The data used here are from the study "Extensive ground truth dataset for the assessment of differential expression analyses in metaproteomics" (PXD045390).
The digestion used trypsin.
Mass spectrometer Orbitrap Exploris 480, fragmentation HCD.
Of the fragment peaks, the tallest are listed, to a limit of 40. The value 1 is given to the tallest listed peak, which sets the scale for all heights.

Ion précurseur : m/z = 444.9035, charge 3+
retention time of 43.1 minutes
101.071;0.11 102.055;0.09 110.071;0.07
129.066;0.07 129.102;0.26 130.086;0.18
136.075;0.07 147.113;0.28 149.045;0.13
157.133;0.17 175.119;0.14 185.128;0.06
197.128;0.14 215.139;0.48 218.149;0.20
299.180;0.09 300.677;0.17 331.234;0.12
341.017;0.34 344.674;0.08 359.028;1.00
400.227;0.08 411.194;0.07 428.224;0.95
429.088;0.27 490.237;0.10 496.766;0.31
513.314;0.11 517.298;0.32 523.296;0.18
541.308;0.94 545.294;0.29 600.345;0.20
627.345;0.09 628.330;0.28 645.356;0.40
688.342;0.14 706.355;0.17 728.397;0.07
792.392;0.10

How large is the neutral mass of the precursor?
In daltons, 1331.689, from (m/z − 1.00728) × 3.

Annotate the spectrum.
147.11: y1+, 218.15: y2+, 331.23: y3+, 517.30: y5+, 645.36: y6+, 792.39: y7+, 299.18: b3+, 428.22: b4+, 541.31: b5+, 688.34: b6+, 344.67: b6++, 129.10: y1-H2O+, 130.09: y1-NH3+, 627.35: y6-H2O+, 628.33: y6-NH3+, 728.40: y7-CH4SO+, 411.19: b4-NH3+, 523.30: b5-H2O+, 400.23: a4+, 513.31: a5+, 157.13: internal-LA-CO, 185.13: internal-LA, 101.07: imm(Q), 102.06: imm(E)

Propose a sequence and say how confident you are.
RAAELM[Oxidation]QADLAK
How sure: almost certain
Close rivals: n/a